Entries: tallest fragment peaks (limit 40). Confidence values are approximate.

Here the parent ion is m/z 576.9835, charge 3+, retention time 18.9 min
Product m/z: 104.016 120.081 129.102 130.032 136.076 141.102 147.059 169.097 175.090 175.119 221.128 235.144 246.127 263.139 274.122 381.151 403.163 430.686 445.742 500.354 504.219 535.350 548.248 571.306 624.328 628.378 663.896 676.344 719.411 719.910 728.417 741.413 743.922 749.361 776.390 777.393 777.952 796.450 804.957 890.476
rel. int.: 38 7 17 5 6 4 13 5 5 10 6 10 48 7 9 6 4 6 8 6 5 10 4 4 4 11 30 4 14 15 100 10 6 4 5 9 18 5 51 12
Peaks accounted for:
- 147.059: a1
- 175.119: y1
- 246.127: a2
- 274.122: b2
- 403.163: b3
- 500.354: y4
- 535.350: y9++
- 571.306: prec-NH3+++
- 628.378: y11++
- 663.896: y12++
- 719.411: y13-H2O++
- 719.910: y13-NH3++
- 728.417: y13++
- 777.952: y14++
ID: C[Propionamide]VEAADRGEKVLLVR, 90%
Modifications: propionamide on C1 | Molecular formula: C73H129N23O23S | Calculated mass: 1727.9352 Da | Precursor mass error: -3.8 ppm | Bond coverage: 7 of 14 | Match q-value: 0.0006 | Protein match: Pyruvate, phosphate dikinase (Amuc_1974, B2UNS1) | Protein positions: 438-452 | Taxon: Akkermansia muciniphila | Measured neutral mass: 1727.929 Da

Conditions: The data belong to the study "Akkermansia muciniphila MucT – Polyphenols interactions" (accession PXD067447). Species of origin: Akkermansia muciniphila ATCC BAA-835. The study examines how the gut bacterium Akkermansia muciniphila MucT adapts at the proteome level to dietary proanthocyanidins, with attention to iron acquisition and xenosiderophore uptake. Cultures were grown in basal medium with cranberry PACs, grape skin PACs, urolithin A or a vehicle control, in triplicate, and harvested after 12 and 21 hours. Enzymatic digestion was performed using trypsin. Mass spectrometer Orbitrap Exploris 480, fragmentation HCD.